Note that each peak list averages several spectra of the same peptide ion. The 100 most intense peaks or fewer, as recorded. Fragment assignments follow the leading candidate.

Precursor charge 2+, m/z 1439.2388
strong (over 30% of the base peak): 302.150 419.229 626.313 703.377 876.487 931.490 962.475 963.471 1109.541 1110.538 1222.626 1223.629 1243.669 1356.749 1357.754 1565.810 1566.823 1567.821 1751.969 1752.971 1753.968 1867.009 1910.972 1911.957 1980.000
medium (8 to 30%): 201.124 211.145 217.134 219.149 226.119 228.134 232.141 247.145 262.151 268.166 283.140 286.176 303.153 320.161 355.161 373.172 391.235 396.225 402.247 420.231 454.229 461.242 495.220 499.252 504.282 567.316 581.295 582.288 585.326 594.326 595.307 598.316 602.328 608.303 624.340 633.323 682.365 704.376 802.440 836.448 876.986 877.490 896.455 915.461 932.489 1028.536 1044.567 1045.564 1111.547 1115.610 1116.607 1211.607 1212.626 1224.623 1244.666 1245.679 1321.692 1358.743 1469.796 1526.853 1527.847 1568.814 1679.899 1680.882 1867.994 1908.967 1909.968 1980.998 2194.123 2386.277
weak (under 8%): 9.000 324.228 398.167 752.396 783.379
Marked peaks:
* 262.15 = y2
* 504.28 = y4
* 962.48 = y9
* 1109.54 = y10
* 1222.63 = y11
* 1321.69 = y12
* 1565.81 = y14
* 1908.97 = y17
* 1980.00 = y18
* 2194.12 = y20
* 1211.61 = y22^2
* 286.18 = b3
* 585.33 = y5-H2O
* 268.17 = b3-H2O
* 373.17 = internal SIGD
* 963.47 = y9+i
* 1110.54 = y10+i
* 1111.55 = y10+2i
* 1223.63 = y11+i
* 1224.62 = y11+2i
* 1566.82 = y14+i
* 1567.82 = y14+2i
* 1568.81 = y14+3i
* 1909.97 = y17+i
* 1981.00 = y18+i
Leading candidate: VVSIGDIN[Deamidated]VAN[Deamidated]DLPFVLFGGMNVLESR (prob. 90%)
Monoisotopic mass: 2876.4630 Da
Matched intensity: 33%
Bond coverage: 12 of 26
Protein match: 2-dehydro-3-deoxyphosphooctonate aldolase (kdsA, P0A715)
Position in protein: 5-31
Species: Escherichia coli
Order not fixed by the main ion series: V1-S3, I4-G5, D6-I7, N8-V9, N11-L13, P14-F15, G19-V23, L24-E25, S26-R27

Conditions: The biological material was derived from Escherichia coli. The method of fragmentation was HCD.